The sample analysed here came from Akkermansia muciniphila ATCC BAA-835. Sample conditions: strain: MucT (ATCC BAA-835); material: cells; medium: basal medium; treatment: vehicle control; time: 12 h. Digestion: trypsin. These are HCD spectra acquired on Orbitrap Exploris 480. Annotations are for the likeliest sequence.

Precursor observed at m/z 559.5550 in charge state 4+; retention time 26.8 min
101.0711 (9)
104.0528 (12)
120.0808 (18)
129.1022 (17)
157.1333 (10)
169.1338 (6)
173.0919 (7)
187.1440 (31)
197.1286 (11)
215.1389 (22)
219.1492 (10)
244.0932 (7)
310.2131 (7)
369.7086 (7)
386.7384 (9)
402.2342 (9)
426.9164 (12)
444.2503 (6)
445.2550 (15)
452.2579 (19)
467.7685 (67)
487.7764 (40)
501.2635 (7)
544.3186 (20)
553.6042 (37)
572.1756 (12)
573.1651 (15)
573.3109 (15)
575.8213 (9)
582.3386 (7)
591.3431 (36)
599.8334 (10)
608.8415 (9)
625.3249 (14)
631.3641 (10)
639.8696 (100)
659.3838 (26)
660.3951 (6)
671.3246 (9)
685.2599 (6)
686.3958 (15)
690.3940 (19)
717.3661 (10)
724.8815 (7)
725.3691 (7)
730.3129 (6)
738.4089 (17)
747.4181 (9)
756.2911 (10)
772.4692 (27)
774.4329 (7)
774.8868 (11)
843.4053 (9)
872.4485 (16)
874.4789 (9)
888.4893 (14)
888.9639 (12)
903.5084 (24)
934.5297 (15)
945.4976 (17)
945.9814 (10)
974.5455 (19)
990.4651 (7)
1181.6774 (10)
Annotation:
501.2635,y4
1181.6774,y9
591.3431,y9 2+
639.8696,y10 2+ +P
426.9164,y10 3+
690.3940,y11 2+ +T
747.4181,y12 2+ +N
215.1389,b2 +LT
129.1022,y1-H2O
582.3386,y9-H2O 2+
738.4089,y12-H2O 2+
888.9639,y16-NH3 2+
945.9814,y17-NH3 2+
197.1286,b2-H2O
310.2131,b3-H2O
187.1440,a2
244.0932,int(GDA)
101.0711,imm(Q)
Assignment: LTLNGGDANTPPWLRKPEQK (high)
Error: +4.5 ppm
Protein match: Sel1 domain protein repeat-containing protein (Amuc_2163, B2UPU2)